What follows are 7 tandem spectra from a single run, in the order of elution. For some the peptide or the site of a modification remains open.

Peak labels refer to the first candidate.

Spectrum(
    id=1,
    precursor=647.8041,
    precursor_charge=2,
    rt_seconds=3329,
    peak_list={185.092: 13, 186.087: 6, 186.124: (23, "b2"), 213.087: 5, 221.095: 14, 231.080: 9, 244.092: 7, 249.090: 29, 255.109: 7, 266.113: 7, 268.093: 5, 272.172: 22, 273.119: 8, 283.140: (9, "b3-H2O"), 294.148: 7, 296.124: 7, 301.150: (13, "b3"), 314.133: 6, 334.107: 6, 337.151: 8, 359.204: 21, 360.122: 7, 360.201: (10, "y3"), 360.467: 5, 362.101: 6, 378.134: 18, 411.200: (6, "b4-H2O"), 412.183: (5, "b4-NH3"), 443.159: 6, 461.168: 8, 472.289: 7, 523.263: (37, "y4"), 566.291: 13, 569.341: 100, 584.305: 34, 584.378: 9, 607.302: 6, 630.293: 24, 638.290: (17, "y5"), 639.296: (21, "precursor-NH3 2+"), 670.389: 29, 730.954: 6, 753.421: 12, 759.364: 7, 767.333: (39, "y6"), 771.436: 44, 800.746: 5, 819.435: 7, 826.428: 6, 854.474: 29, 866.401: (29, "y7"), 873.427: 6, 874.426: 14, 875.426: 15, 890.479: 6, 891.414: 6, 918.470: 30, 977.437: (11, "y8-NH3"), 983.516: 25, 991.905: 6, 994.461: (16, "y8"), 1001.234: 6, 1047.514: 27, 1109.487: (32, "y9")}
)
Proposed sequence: GKDQVEDYANR, probability 0.99
Formula: C53H83N17O21; Monoisotopic mass: 1293.5949 Da; Error: -1.0 ppm; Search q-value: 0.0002; Protein's organism: Chlorobaculum tepidum; Measured neutral mass: 1293.594 Da

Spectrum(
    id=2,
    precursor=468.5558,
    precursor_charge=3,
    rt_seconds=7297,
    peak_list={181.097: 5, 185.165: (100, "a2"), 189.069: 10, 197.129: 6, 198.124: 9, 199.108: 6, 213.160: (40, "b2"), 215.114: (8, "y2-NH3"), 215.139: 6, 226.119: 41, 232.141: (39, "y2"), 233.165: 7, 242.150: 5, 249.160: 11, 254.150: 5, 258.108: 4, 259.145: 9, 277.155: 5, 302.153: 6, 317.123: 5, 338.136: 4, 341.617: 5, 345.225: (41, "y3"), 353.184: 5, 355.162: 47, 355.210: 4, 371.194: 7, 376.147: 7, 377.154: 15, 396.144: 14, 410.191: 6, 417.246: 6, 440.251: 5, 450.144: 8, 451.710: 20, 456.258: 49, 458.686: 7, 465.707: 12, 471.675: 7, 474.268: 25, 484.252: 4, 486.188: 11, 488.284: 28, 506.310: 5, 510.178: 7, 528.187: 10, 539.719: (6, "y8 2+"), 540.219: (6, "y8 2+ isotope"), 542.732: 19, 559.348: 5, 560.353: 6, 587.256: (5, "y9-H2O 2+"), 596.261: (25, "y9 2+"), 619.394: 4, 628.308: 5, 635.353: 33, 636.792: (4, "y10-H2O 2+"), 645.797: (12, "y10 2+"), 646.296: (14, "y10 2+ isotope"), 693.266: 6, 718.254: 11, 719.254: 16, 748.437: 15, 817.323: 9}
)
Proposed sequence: LVLYYPQEIGR and an iron(III) ion in place of three protons (+52.911 Da), position not fixed by the fragments, probability 0.90
Protein's organism: Chlorobaculum tepidum; Measured neutral mass: 1402.646 Da

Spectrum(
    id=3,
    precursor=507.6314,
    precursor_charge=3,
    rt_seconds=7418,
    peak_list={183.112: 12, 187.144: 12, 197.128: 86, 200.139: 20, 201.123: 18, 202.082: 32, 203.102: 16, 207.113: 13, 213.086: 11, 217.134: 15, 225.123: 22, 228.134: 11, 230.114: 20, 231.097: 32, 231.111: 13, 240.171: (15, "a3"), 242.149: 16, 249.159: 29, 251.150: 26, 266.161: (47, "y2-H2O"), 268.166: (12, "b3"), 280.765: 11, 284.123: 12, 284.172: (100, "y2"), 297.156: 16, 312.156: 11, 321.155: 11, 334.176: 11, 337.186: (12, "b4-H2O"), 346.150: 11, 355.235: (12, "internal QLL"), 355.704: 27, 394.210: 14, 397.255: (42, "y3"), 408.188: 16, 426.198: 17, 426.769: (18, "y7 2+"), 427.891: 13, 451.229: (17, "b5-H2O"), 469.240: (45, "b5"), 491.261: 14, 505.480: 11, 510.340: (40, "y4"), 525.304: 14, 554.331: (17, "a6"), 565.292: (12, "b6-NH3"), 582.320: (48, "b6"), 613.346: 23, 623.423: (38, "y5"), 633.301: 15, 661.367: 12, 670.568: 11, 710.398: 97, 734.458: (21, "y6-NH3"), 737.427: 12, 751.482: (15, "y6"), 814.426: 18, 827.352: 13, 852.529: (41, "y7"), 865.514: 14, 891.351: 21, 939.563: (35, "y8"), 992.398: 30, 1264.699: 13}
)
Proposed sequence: AT(-h2o)LSNLSTQLLIHK, probability 0.50; or ATLS(-h2o)NLSTQLLIHK, probability 0.35; or none of these, probability 0.15
Protein's organism: Chlorobaculum tepidum; Measured neutral mass: 1519.872 Da

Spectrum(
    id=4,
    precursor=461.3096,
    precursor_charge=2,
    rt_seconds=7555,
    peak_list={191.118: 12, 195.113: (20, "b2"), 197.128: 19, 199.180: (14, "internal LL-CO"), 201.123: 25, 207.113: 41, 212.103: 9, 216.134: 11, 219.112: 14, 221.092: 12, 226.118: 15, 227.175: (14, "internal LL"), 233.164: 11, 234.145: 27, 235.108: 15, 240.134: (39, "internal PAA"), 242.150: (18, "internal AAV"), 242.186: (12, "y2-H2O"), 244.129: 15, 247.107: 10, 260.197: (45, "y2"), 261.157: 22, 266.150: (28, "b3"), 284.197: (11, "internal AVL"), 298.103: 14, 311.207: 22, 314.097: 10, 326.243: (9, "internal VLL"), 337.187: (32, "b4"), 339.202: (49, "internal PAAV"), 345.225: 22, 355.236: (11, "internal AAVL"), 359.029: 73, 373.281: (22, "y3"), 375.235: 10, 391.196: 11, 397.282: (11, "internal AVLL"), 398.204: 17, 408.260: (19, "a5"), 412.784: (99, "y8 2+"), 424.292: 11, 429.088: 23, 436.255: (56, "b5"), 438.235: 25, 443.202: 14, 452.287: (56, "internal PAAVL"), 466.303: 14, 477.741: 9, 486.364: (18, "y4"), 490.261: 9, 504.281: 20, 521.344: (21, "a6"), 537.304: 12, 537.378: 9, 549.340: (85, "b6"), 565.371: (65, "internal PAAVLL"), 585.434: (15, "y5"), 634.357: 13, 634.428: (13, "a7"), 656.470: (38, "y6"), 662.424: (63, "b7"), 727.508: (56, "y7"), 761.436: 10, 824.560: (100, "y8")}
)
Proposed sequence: PPAAVLLLK, probability 0.99
Formula: C45H80N10O10; Monoisotopic mass: 920.6059 Da; Error: -1.3 ppm; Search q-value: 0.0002; Protein's organism: Chlorobaculum tepidum; Measured neutral mass: 920.605 Da

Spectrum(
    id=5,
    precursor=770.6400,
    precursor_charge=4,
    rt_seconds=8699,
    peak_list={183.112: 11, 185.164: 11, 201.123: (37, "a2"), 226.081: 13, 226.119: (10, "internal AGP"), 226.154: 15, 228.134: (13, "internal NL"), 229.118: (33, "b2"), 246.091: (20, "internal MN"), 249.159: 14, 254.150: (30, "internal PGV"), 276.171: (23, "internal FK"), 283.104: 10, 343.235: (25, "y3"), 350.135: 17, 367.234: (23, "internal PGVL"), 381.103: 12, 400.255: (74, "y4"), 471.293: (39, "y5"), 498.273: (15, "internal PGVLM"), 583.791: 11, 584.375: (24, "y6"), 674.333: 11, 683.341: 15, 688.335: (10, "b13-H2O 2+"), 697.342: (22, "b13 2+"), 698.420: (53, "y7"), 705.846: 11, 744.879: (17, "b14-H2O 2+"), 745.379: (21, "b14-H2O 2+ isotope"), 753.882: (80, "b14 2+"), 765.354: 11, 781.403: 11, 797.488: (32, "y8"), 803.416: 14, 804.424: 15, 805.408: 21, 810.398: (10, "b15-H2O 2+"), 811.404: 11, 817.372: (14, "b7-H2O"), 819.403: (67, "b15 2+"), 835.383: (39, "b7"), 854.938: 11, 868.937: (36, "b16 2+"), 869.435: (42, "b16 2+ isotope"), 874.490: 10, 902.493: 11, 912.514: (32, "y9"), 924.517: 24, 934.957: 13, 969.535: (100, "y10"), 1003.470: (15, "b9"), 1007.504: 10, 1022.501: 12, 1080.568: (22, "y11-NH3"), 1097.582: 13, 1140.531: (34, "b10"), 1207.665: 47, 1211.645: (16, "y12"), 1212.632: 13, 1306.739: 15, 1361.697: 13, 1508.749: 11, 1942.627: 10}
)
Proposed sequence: EVFKTDDPAHPGVLMVMNQGDVNLAGPVK as its M+1 isotope, probability 0.98
Formula: C135H216N36O42S2; Monoisotopic mass: 3077.5314 Da; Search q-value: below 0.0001; Protein's organism: Chlorobaculum tepidum; Measured neutral mass: 3078.531 Da (M+1 peak)

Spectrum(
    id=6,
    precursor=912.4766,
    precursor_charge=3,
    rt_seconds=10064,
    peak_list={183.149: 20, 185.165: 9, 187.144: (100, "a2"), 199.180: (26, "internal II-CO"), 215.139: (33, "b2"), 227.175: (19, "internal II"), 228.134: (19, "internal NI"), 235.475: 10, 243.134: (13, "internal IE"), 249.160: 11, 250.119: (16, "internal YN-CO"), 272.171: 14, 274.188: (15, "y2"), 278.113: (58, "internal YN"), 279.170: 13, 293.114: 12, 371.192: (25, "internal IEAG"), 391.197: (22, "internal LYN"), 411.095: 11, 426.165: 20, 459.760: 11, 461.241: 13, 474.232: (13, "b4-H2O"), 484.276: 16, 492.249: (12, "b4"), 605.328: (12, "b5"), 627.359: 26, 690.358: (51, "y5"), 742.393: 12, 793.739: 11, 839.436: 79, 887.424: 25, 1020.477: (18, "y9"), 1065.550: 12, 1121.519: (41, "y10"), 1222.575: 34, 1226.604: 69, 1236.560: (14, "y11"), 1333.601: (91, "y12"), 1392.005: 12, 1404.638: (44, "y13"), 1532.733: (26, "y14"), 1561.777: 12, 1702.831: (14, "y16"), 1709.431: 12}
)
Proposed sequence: TLYNIIIEAGIKAPDTGSADWTEVR as its M+2 isotope, probability 0.99
Formula: C122H193N31O40; Monoisotopic mass: 2732.4021 Da; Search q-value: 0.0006; Protein's organism: Chlorobaculum tepidum; Measured neutral mass: 2734.408 Da (M+2 peak)

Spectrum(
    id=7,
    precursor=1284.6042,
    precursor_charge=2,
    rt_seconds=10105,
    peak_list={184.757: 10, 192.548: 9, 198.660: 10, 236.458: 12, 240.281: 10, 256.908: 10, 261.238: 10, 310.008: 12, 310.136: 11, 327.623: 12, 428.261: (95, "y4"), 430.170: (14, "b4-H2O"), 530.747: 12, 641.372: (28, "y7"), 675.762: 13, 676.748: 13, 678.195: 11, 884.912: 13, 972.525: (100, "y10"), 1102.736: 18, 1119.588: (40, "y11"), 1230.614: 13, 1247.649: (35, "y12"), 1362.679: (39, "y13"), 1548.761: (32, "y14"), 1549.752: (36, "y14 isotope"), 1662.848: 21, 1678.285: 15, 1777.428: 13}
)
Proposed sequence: EGNFSGGEQLWDQFPSFGGVPVGR as its M+1 isotope, probability 0.90
Formula: C116H163N31O36; Monoisotopic mass: 2566.1877 Da; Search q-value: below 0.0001; Protein's organism: Chlorobaculum tepidum; Measured neutral mass: 2567.194 Da (M+1 peak)

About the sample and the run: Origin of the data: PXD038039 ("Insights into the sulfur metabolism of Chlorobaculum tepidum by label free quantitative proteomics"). The sample material stems from Chlorobaculum tepidum TLS. The sample: material: whole cell lysate; time: 20 hours post incubation. Proteins were cut into peptides with trypsin. Fragmentation was carried out by HCD.